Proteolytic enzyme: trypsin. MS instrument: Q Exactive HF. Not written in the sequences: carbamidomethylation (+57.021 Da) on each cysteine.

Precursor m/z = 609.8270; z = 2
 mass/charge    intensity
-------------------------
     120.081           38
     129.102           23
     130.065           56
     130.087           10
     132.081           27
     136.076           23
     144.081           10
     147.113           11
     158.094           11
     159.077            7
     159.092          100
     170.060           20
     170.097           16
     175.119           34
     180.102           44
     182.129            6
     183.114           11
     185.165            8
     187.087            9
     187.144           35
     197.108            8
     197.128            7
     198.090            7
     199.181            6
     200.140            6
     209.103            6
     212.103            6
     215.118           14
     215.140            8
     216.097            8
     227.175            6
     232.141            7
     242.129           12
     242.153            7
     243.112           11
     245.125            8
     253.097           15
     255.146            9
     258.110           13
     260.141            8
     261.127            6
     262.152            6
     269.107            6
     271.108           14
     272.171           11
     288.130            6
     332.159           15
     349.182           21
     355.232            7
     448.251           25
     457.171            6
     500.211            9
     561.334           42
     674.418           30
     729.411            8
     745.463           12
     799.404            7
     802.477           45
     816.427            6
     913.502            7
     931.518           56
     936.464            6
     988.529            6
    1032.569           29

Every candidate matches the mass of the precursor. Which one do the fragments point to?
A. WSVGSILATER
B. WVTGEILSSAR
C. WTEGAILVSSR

Result: C, WTEGAILVSSR.

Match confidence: 0.99
Peak labels:
175.119	y(1)
262.152	y(2)
349.182	y(3)
448.251	y(4)
561.334	y(5)
674.418	y(6)
802.477	y(8)
931.518	y(9)
1032.569	y(10)
288.130	b(2)
158.094	y(1)-17
245.125	y(2)-17
332.159	y(3)-17
913.502	y(9)-18
260.141	a(2)
199.181	int IL-28
227.175	int IL
258.110	int EGA
355.232	int GAIL
159.092	Imm-W